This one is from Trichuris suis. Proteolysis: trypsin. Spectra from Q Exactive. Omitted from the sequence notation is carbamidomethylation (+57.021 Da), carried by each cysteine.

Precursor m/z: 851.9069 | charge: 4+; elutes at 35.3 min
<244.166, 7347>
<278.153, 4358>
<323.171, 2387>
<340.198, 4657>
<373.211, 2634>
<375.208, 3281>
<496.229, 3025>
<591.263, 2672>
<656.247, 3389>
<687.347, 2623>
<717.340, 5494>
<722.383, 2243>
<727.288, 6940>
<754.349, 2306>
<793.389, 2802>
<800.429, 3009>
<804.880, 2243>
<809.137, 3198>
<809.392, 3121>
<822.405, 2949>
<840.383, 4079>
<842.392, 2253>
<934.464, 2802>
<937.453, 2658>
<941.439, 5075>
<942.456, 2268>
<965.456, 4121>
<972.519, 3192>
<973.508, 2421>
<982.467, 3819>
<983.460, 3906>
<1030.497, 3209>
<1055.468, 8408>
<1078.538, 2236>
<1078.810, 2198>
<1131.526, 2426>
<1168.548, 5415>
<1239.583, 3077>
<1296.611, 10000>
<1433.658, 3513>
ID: TAPNKFEALATHDTM[+15.9949]VEVHGALNTIACSMMK (0.90)
Molecular formula: C144H234N40O47S4
Calculated monoisotopic mass: 3403.6033 Da
Explained intensity: 53%
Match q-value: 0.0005
Neutral mass: 3403.598 Da
Order taken from the database: T1-L9, A10-T11, H12-V18, S28-M29, M30-K31
Peaks accounted for:
<244.166, 7347> "?"
<278.153, 4358> "y2"
<323.171, 2387> "?"
<340.198, 4657> "PNK internal"
<373.211, 2634> "?"
<375.208, 3281> "?"
<496.229, 3025> "y4"
<591.263, 2672> "?"
<656.247, 3389> "y5"
<687.347, 2623> "PNKFEA internal"
<717.340, 5494> "y13^2"
<722.383, 2243> "?"
<727.288, 6940> "y6"
<754.349, 2306> "y20^3"
<793.389, 2802> "?"
<800.429, 3009> "?"
<804.880, 2243> "?"
<809.137, 3198> "?"
<809.392, 3121> "?"
<822.405, 2949> "?"
<840.383, 4079> "y7"
<842.392, 2253> "b8-NH3"
<934.464, 2802> "?"
<937.453, 2658> "?"
<941.439, 5075> "y8"
<942.456, 2268> "?"
<965.456, 4121> "?"
<972.519, 3192> "b9"
<973.508, 2421> "?"
<982.467, 3819> "?"
<983.460, 3906> "?"
<1030.497, 3209> "?"
<1055.468, 8408> "y9"
<1078.538, 2236> "?"
<1078.810, 2198> "?"
<1131.526, 2426> "?"
<1168.548, 5415> "y10"
<1239.583, 3077> "y11"
<1296.611, 10000> "y12"
<1433.658, 3513> "y13"